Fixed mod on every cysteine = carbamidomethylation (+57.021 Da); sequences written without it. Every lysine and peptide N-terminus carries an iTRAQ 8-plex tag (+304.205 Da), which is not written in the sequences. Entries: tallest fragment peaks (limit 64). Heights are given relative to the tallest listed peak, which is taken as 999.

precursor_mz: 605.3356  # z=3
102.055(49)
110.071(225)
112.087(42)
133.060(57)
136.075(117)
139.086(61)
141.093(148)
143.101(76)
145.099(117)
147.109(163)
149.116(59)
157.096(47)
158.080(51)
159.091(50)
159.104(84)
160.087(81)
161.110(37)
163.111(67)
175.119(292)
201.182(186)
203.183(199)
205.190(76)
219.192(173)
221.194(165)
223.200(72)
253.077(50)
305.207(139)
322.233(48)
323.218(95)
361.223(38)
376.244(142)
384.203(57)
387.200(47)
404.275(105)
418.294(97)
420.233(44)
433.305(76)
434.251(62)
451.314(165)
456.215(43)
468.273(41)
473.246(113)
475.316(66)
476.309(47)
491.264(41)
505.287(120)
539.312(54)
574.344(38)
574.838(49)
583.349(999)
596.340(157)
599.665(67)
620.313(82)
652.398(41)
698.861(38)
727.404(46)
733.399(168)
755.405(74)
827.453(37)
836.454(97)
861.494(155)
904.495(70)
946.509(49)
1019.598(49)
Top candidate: LHIREEELESVR (high, 85%)
PTMs: only the fixed ones; Intensity explained: 14%; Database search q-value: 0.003; Protein: Paramyosin (C7M84_006921, A0A3R7QCP1); Location: 460-471; Neutral mass: 1812.985 Da
Ion assignments: 175.119 [y1], 110.071 [imm H], 418.294 [b1], 599.665 [parent-17^3], 102.055 [imm E], 727.404 [b9^2], 112.087 [imm R-17], 361.223 [y3], 698.861 [y11^2]

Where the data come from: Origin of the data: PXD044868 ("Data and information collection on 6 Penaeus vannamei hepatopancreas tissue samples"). The specimen is from Penaeus vannamei. Sample details: material: hepatopancreas; treatment: white spot syndrome virus infection; time: 12 h post infection. Enzyme: trypsin. Instrument = Q Exactive HF.